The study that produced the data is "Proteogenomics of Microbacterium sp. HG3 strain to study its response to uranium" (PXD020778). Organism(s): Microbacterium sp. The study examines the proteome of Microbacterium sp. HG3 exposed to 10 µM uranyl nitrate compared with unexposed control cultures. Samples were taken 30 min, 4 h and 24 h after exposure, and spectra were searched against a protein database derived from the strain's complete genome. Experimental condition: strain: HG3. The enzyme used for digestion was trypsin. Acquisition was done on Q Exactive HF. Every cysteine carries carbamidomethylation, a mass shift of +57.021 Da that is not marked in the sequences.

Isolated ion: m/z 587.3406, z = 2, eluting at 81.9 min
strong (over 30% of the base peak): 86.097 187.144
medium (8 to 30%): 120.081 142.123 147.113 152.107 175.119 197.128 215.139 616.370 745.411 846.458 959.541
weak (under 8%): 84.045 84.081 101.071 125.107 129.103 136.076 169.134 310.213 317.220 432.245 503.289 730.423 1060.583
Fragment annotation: y1 at 147.11; y3 at 317.22; y4 at 432.25; y5 at 503.29; y6 at 616.37; y7 at 745.41; y8 at 846.46; y9 at 959.54; y10 at 1060.58; b2 at 215.14; y1-H2O at 129.10; b2-H2O at 197.13; b3-H2O at 310.21; a2 at 187.14; immonium E-H2O at 84.05; immonium K-NH3 at 84.08; immonium L/I at 86.10
Plausible peptides:
1. LTLTELADAVK - confident, 99%
Monoisotopic mass: 1172.6653 Da
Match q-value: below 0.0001